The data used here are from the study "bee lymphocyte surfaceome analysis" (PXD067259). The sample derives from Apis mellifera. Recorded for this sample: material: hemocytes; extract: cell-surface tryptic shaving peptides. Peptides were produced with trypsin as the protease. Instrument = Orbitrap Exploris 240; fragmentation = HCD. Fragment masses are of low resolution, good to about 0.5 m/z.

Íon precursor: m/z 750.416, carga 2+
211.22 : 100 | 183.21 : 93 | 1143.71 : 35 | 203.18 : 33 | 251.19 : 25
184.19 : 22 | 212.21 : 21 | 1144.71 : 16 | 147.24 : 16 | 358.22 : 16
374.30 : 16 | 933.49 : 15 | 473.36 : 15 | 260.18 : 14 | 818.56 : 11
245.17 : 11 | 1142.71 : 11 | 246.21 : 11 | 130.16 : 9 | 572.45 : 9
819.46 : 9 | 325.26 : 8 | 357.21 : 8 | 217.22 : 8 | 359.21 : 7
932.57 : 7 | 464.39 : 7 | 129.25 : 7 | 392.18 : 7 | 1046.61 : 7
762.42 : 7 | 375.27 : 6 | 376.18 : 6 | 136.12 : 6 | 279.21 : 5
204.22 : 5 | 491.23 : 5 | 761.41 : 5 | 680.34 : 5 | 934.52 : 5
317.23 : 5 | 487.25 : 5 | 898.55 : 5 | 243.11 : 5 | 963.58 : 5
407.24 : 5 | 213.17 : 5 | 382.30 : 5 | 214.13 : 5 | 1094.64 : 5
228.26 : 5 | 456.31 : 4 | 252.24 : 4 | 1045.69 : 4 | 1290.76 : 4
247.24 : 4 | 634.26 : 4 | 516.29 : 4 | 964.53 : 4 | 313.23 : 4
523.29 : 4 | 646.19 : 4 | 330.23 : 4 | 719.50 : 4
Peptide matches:
#1 PLFPLNGPAEFAVK: 99%
Formula: C73H110N16O18; Backbone bonds with an ion: 10 of 13; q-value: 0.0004; From protein: Apolipophorins (LOC408961, A0A7M7SQ18); Protein positions: 969-982; Taxon: Apis mellifera; Neutral mass: 1498.817 Da
Annotated peaks:
mz,ion
129.25,y_1-18
130.16,y_1-17
147.24,y_1
183.21,a_2
211.22,b_2
228.26,y_2-18
246.21,y_2
317.23,y_3
330.23,a_3
358.22,b_3
464.39,y_4
761.41,y_7
818.56,y_8
932.57,y_9
1045.69,y_10
1142.71,y_11